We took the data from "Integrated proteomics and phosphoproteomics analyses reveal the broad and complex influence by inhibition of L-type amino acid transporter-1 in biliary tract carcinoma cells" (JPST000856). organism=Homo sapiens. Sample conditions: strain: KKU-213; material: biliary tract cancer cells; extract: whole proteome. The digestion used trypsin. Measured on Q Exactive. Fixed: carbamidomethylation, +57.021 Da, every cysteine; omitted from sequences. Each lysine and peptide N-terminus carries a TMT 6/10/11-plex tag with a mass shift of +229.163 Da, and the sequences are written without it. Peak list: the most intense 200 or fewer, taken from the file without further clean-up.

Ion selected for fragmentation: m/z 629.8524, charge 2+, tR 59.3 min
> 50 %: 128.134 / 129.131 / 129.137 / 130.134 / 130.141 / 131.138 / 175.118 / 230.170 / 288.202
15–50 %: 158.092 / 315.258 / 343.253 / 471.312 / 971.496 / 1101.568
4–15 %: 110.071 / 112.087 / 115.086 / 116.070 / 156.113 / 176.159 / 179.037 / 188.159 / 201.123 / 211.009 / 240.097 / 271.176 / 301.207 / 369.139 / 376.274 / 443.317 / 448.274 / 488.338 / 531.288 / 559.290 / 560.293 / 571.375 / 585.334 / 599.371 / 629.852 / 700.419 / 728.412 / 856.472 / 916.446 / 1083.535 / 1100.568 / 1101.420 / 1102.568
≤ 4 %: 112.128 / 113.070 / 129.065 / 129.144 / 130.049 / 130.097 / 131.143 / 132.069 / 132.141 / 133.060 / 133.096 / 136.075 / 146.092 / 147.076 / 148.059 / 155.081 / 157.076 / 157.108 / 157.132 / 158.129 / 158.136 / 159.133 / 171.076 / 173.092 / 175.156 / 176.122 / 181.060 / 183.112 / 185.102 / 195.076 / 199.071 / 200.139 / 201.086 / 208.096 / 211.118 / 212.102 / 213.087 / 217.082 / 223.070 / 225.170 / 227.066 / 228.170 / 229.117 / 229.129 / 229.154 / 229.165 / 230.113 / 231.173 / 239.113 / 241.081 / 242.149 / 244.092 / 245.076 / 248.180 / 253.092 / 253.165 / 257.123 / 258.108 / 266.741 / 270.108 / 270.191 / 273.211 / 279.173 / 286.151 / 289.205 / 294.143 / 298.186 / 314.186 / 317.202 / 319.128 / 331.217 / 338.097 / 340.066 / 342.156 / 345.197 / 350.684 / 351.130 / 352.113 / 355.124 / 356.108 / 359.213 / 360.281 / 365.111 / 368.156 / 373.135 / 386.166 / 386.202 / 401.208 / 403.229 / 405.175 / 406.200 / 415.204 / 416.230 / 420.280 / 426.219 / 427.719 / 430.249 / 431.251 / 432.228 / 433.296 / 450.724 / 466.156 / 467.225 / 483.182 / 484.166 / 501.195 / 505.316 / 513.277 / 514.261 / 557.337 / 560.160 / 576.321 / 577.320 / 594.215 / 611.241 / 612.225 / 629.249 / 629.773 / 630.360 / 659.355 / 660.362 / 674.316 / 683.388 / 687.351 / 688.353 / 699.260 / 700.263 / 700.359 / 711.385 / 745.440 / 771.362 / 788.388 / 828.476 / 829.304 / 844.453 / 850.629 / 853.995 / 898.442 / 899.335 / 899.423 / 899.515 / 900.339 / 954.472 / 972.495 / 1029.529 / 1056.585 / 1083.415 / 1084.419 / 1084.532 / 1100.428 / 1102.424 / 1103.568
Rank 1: LQQEQDLR - 0.99
Chemical formula: C50[13C]4H92N15[15N]O18; Intensity explained: 71%; Backbone bonds with an ion: 7 of 7; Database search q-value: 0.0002; Protein match: PH-interacting protein (PHIP, Q8WWQ0); Residues: 650-657; Neutral mass: 1257.690 Da
Peaks accounted for:
immonium R-NH3: 112.087
reporter: 128.134
reporter: 129.131
reporter: 129.137
reporter: 129.144
reporter: 130.134
reporter: 130.141
reporter: 131.138
reporter: 131.143
reporter+i: 132.141
y(1)-H2O: 157.108
y(1)-NH3: 158.092
y(1): 175.118
y(1)+i: 176.122
internal DL-CO: 201.123
internal DL: 229.117
internal QQ-CO: 229.129
internal QE-CO: 230.113
intact tag: 230.170
intact tag+i: 231.173
internal QE-H2O: 240.097
internal QD: 244.092
internal QQ: 257.123
internal QE: 258.108
y(2)-H2O: 270.191
y(2)-NH3: 271.176
y(2): 288.202
y(2)+i: 289.205
a(1): 315.258
b(1): 343.253
internal EQD-H2O: 355.124
internal QQE-H2O: 368.156
internal EQD: 373.135
internal QQE: 386.166
y(3)-NH3: 386.202
y(3): 403.229
a(2): 443.317
b(2): 471.312
internal QEQD: 501.195
y(4)-H2O: 513.277
y(4)-NH3: 514.261
y(4): 531.288
a(3): 571.375
b(3): 599.371
prec(2+): 629.852
prec(2+)+i: 630.360
a(4): 700.419
b(4)-NH3: 711.385
b(4): 728.412
y(6)-NH3: 771.362
y(6): 788.388
a(5): 828.476
b(5): 856.472
y(7)-H2O: 898.442
y(7)-NH3: 899.423
y(7): 916.446
b(6)-NH3: 954.472
b(6): 971.496
b(6)+i: 972.495